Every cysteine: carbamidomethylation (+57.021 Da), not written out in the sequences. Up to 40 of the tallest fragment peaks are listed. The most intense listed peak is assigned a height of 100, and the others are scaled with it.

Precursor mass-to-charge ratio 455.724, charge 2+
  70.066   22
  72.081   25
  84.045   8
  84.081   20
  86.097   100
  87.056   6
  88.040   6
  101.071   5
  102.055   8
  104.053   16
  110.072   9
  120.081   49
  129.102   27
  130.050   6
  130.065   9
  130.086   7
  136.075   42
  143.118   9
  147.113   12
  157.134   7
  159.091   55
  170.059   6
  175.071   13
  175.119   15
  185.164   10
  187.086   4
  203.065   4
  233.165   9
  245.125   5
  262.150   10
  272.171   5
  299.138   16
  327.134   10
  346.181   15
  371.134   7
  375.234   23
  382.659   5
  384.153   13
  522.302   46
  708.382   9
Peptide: DSWFLSR
Confidence: 0.99
Modified residues: none | Elemental formula: C42H59N11O12 | Theoretical neutral mass: 909.4345 Da
Fragment ions: 86.097 is immonium L/I, 88.040 is a1+, 120.081 is immonium F, 159.091 is immonium W, 175.071 is a2+, 175.119 is y1+, 203.065 is b2+, 245.125 is y2-NH3+, 262.150 is y2+, 346.181 is y5-NH3++, 371.134 is b3-H2O+, 375.234 is y3+, 522.302 is y4+, 708.382 is y5+

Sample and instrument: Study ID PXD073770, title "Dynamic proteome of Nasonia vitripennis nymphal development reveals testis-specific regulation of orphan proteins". The sample material stems from Nasonia vitripennis. Proteins were digested with trypsin. These spectra were measured on Q Exactive HF.